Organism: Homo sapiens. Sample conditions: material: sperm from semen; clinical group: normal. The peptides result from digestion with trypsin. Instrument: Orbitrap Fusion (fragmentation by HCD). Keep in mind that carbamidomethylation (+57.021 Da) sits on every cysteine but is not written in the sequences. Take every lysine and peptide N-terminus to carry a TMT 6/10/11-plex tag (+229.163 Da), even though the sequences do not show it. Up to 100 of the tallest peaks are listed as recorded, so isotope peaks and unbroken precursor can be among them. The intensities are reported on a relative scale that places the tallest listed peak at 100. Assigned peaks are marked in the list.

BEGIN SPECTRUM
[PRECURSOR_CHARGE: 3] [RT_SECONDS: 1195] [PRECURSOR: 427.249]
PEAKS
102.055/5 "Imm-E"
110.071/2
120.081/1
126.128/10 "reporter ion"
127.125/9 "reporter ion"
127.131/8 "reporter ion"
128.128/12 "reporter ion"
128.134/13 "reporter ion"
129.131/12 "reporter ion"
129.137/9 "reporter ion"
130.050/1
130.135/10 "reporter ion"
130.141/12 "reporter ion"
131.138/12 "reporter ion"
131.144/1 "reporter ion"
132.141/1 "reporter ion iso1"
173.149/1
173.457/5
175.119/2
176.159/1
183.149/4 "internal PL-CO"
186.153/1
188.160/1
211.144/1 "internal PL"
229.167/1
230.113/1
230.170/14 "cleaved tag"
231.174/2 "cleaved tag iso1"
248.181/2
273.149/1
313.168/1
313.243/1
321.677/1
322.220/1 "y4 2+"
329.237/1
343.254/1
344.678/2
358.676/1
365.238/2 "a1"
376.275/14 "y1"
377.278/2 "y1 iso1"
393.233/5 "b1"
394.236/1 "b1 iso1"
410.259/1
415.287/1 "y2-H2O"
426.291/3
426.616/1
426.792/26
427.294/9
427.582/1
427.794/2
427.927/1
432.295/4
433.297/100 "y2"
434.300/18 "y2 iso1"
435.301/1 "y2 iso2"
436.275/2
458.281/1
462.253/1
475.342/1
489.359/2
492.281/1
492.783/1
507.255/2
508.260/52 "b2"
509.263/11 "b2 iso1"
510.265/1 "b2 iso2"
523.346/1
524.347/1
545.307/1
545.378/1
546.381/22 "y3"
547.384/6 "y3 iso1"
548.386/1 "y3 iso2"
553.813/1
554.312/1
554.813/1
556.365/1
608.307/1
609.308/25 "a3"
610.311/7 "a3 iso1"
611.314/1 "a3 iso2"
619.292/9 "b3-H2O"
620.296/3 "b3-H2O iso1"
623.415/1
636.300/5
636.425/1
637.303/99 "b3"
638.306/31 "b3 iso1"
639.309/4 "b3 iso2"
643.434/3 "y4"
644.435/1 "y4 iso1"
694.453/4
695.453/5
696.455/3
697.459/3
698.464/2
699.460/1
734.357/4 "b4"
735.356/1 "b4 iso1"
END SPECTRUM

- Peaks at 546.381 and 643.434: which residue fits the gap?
  A residue mass of 97.053, that of proline (P), matches the observed gap of 97.053.

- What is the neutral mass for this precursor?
  By the relation M = (m/z − 1.00728) × 3, M is 1278.725 Da.

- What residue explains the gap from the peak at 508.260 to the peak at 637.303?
  The spacing of 129.043 matches glutamate (E), whose residue mass is 129.043.

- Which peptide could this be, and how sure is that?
  YDEPLGK, probability 99%

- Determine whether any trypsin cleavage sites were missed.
  No.

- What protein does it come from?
  Tubulin-folding cofactor B (TBCB, Q99426), residues 197 to 203.

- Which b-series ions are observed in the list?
  b1, b2, b3 and b4.

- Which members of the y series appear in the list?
  y1, y2, y3 and y4.